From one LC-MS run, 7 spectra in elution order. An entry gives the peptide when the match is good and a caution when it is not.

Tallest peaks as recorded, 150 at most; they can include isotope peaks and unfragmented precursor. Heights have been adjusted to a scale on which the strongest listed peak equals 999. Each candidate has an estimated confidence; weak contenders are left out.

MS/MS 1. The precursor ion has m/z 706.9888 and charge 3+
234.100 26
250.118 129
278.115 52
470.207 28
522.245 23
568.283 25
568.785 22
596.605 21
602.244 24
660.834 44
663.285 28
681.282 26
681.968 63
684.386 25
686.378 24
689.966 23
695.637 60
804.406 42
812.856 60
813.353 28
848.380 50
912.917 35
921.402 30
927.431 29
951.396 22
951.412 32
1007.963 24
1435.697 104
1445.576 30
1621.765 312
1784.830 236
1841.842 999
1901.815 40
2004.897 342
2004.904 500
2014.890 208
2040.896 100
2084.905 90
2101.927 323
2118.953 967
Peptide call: NYGYGEDGKH[Carbamidomethyl]HETNLEAK [35%] / NYGYGEDGKHH[Carbamidomethyl]ETNLEAK [35%] / NYGYGEDGK[Carbamidomethyl]HHETNLEAK [5%] / something unlisted [25%]
Localization is not certain.
Peak assignments for the first candidate:
804.406  y7
568.283  y9^2 +H[Carbamidomethyl]H
660.834  y11^2 +GK
1435.697  y12 +D
1621.765  y14 +GE
1784.830  y15 +Y
1841.842  y16 +G
2004.904  y17 +Y
278.115  b2 +NY
1901.815  b16
951.412  b16^2
912.917  y16-NH3^2
250.118  a2
2118.953  p
568.785  y9^2 13C

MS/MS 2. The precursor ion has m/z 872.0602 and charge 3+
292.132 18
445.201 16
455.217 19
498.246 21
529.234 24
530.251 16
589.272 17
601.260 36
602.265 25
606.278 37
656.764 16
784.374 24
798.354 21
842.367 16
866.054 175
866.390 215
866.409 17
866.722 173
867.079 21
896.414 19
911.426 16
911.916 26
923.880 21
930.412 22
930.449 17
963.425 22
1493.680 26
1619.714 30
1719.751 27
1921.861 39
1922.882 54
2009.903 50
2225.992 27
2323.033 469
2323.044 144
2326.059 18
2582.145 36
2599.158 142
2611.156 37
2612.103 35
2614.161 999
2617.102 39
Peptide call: QYPS[Formyl]TSTTVEGHTDSVGTDAYNQK [20%] / QYPSTS[Formyl]TTVEGHTDSVGTDAYNQK [10%] / QYPST[Formyl]STTVEGHTDSVGTDAYNQK [5%] / something unlisted [65%]
Localization is not certain.
Peak assignments for the first candidate:
896.414  y8
498.246  y9^2 +V
911.426  y17^2
1922.882  y18 +T
2009.903  y19 +S
2225.992  y21 +S[Formyl]T
2323.033  y22 +P
292.132  b2 +QY
1619.714  b15
930.412  b18-NH3^2
866.054  p-H2O^3
2614.161  p
866.390  p-H2O^3 13C
866.722  p-H2O^3 13C2

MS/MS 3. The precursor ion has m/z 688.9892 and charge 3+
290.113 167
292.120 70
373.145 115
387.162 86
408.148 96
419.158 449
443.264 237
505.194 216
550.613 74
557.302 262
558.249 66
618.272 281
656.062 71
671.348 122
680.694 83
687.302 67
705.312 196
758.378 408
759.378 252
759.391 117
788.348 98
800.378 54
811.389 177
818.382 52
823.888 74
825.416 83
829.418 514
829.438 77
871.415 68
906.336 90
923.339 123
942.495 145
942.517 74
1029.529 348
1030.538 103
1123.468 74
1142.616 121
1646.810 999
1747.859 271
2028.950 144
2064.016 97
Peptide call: DGYT[Dehydrated]PDYEISLASNNPQAK [30%] / D[Dehydrated]GYTPDYEISLASNNPQAK [30%] / DGYTPD[Dehydrated]YEISLASNNPQAK [20%] / DGYTPDYE[Dehydrated]ISLASNNPQAK [10%]
Localization is not certain.
Peak assignments for the first candidate:
443.264  y4
557.302  y5 +N
671.348  y6 +N
758.378  y7 +S
829.418  y8 +A
942.495  y9 +L
1029.529  y10 +S
1142.616  y11 +I
1646.810  y15
419.158  b4
923.339  b8
1123.468  b10 +IS
387.162  internal-ASNN
505.194  internal-PDYE
705.312  internal-PDYEIS
759.378  y7 13C
1030.538  y10 13C

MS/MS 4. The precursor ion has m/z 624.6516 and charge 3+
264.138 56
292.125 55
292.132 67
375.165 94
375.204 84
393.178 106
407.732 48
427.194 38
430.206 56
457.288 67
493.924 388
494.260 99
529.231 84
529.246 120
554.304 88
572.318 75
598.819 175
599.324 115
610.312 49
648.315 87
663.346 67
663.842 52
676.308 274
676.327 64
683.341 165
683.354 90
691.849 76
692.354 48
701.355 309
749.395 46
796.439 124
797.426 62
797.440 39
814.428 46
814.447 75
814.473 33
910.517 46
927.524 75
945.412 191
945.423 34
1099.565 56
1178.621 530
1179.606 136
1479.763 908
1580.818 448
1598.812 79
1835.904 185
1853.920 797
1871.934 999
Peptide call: QYTPGFPGD[Dehydrated]LIEDGPKR [45%] / QYT[Dehydrated]PGFPGDLIEDGPKR [10%] / something unlisted [45%]
Localization is not certain.
Peak assignments for the first candidate:
457.288  y4
572.318  y5 +D
701.355  y6 +E
814.447  y7 +I
407.732  y7^2
927.524  y8 +L
1178.621  y11 +PGD[Dehydrated]
663.346  y12^2 +F
691.849  y13^2 +G
1479.763  y14 +P
493.924  y14^3
1580.818  y15 +T
292.132  b2 +QY
393.178  b3 +T
945.412  b9
554.304  y5-H2O
683.341  y6-H2O
796.439  y7-H2O
797.426  y7-NH3
910.517  y8-NH3
375.165  b3-H2O
529.246  b5-H2O
676.308  b6-H2O
264.138  a2
1871.934  p
494.260  y14^3 13C
663.842  y12^2 13C
692.354  y13^2 13C
797.440  y7-H2O 13C

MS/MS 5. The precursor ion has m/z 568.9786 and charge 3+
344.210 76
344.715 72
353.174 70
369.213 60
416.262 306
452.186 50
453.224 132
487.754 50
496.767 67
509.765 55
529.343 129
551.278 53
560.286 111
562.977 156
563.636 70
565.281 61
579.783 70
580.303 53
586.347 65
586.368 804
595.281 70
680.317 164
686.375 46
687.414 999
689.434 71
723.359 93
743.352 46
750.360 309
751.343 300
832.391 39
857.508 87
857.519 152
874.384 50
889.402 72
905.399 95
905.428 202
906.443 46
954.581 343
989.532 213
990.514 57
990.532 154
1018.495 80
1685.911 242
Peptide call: WLHNQ[Deamidated]APGITGLIQR [55%] / WLHN[Deamidated]QAPGITGLIQR [40%]
Localization is not certain.
Peak assignments for the first candidate:
416.262  y3 +IQR
529.343  y4 +L
586.368  y5 +G
687.414  y6 +T
344.210  y6^2
857.519  y8 +GI
954.581  y9 +P
551.278  b4
680.317  b5 +Q[Deamidated]
751.343  b6 +A
905.428  b8 +PG
453.224  b8^2
1018.495  b9 +I
509.765  b9^2
560.286  b10^2 +T
579.783  b11-H2O^2
723.359  a6
990.514  a9
562.977  p-H2O^3
369.213  internal-PGIT
452.186  internal-HNQ[Deamidated]A

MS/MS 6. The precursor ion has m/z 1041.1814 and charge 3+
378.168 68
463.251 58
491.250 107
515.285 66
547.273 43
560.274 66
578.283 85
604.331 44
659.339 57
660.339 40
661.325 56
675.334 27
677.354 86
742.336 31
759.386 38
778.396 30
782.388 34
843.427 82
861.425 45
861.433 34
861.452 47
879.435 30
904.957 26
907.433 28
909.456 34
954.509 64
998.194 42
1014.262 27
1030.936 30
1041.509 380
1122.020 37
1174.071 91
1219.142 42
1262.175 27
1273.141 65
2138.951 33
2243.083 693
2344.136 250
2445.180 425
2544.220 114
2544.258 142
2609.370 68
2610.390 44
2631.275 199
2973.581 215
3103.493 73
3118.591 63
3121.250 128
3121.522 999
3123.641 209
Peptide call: VDYLSVTTPYGISVSDWIEQTYPK[Carbamidomethyl]M[Oxidation]R [35%] / something unlisted [65%]
Peak assignments:
604.331  y4
2243.083  y18
2344.136  y19 +T
2445.180  y20 +T
2544.258  y21 +V
2631.275  y22 +S
378.168  b3 +VDY
491.250  b4 +L
578.283  b5 +S
677.354  b6 +V
778.396  b7 +T
879.435  b8 +T
560.274  b5-H2O
659.339  b6-H2O
861.433  b8-H2O
3121.522  p
660.339  b6-H2O 13C

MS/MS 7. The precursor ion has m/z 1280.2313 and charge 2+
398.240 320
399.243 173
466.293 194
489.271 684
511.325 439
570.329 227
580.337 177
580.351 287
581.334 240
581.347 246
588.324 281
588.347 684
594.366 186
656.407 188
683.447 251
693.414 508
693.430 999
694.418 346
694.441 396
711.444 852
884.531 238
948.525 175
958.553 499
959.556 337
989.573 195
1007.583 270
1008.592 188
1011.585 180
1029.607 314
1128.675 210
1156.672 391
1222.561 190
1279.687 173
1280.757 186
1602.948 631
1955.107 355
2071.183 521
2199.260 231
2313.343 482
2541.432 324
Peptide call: unknown

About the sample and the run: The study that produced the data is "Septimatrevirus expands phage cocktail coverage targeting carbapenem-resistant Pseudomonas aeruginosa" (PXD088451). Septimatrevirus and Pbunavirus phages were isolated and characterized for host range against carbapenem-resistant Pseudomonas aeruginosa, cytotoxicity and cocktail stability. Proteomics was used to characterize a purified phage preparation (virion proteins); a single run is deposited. Proteins extracted in SDT buffer at 95°C, FASP digestion with trypsin, peptides extracted with formic acid/acetonitrile into PEG-preloaded vials; nanoLC (RSLC, 2-column, 108 min) DDA on timsTOF HT. Enzyme used for proteolysis: trypsin. Instrument | timsTOF HT.